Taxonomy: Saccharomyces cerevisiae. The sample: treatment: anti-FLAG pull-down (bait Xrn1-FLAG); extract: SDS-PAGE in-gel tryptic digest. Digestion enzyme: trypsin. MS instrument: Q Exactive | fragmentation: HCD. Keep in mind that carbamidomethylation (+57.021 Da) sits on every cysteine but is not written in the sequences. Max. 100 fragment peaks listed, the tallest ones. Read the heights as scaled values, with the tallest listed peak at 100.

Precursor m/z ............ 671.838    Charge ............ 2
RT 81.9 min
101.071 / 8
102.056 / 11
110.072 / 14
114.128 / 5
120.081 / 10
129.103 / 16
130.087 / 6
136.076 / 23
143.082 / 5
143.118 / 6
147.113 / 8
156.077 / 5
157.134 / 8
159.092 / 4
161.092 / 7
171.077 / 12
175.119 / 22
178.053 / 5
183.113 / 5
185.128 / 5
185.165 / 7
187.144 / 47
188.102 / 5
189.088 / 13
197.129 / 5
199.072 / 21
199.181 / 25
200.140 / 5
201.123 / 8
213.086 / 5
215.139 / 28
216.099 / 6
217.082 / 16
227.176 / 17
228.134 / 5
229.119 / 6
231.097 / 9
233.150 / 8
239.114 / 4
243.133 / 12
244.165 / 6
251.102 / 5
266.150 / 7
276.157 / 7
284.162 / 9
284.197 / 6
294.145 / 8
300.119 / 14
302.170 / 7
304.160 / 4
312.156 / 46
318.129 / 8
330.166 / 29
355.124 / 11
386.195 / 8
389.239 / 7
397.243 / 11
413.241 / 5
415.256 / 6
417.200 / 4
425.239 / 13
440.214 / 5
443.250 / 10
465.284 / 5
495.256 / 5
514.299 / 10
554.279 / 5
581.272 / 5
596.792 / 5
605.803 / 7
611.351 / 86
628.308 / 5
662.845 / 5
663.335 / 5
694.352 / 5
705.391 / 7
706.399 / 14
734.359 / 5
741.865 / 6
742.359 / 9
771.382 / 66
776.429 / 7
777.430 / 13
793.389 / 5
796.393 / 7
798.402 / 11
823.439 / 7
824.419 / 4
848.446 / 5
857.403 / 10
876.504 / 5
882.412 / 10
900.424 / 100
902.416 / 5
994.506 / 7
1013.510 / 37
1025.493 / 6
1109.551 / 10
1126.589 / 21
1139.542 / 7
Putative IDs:
1. ESLIECPPLER (99%)
Explained intensity: 53%
Bonds covered: 8 of 10
From protein: ATP-dependent RNA helicase MAK5 (MAK5, P38112)
Precursor neutral mass: 1341.661 Da
Labelled peaks:
102.056	a(1)
175.119	y(1)
183.113	internal SL-H2O
189.088	a(2)
199.072	b(2)-H2O
199.181	internal LI-CO
201.123	internal SL
215.139	internal IE-CO
217.082	b(2)
227.176	internal LI
243.133	internal IE
302.170	a(3)
304.160	y(2)
312.156	b(3)-H2O
330.166	b(3)
386.195	y(6)^2
415.256	a(4)
425.239	b(4)-H2O
443.250	b(4)
514.299	y(4)
554.279	b(5)-H2O
611.351	y(5)
771.382	y(6)
882.412	y(7)-H2O
900.424	y(7)
1013.510	y(8)
1126.589	y(9)